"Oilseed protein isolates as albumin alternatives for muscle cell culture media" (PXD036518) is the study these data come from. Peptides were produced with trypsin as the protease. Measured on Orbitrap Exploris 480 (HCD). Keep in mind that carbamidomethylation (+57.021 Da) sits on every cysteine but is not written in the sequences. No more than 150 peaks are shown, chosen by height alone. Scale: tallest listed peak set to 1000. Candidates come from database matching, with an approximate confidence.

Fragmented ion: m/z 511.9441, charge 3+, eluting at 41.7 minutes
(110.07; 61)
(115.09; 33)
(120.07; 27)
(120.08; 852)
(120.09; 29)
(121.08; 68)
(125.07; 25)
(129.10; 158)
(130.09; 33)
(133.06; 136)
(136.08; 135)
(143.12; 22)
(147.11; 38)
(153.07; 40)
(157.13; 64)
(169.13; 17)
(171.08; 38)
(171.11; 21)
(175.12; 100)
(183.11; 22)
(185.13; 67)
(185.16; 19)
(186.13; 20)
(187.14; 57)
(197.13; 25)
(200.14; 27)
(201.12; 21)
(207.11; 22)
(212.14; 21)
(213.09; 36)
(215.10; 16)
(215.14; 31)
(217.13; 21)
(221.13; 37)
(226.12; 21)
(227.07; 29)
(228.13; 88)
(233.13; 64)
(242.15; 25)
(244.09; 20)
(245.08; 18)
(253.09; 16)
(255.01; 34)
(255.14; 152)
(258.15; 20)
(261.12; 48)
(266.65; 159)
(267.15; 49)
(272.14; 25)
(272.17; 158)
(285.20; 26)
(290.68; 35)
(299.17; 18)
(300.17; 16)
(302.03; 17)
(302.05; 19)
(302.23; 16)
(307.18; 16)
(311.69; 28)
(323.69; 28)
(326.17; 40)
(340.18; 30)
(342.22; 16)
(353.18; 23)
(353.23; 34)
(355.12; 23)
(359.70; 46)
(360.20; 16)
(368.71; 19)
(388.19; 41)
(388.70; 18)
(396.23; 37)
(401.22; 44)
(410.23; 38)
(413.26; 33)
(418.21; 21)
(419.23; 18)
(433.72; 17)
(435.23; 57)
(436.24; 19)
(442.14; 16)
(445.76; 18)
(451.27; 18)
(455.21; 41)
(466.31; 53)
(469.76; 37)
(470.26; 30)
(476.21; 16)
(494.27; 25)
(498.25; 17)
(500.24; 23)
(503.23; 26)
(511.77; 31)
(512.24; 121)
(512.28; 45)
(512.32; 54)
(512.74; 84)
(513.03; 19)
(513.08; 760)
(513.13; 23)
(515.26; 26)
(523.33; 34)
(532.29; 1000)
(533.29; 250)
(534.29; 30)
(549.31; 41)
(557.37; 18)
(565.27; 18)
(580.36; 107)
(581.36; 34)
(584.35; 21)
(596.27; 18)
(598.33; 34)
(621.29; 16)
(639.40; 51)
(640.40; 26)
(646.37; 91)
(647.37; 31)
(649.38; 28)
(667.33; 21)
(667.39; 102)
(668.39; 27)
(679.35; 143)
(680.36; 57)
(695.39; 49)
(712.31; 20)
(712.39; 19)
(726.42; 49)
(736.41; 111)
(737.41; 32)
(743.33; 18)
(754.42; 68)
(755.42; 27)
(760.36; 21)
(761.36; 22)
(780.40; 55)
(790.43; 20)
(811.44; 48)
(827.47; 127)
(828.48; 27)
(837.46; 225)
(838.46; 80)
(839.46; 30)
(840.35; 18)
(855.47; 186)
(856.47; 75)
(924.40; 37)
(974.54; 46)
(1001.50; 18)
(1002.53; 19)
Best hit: RPVLGGSSTFPYPR
Probability correct: 99%
Mods: none
Precursor mass error: +0.3 ppm
Explained intensity: 58%
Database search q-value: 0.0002
Order not shown by the fragments: R1-V3
Matched peaks: 120.08 Imm-F, 121.08 Imm-F M+1, 136.08 Imm-Y, 143.12 internal LG-CO, 169.13 internal PV-CO, 171.11 internal LG, 175.12 y1+, 197.13 internal PV, 228.13 internal LGG, 233.13 internal PY-CO, 255.14 y2-NH3+, 261.12 internal PY, 266.65 y4++, 267.15 y4++ M+1, 272.17 y2+, 290.68 b6++, 340.18 y5++, 353.23 b3+, 368.71 b8-H2O++, 418.21 y3-NH3+, 419.23 b9-H2O++, 435.23 y3+, 436.24 y3+ M+1, 466.31 b4+, 515.26 y4-NH3+, 523.33 b5+, 532.29 y4+, 533.29 y4+ M+1, 534.29 y4+ M+2, 580.36 b6+, 581.36 b6+ M+1, 639.40 a7+, 640.40 a7+ M+1, 649.38 b7-H2O+, 667.39 b7+, 668.39 b7+ M+1, 679.35 y5+, 680.36 y5+ M+1, 726.42 a8+, 736.41 b8-H2O+, 737.41 b8-H2O+ M+1, 754.42 b8+, 755.42 b8+ M+1, 780.40 y6+, 827.47 a9+, 828.48 a9+ M+1, 837.46 b9-H2O+, 838.46 b9-H2O+ M+1, 839.46 b9-H2O+ M+2, 855.47 b9+, 856.47 b9+ M+1, 974.54 a10+, 1002.53 b10+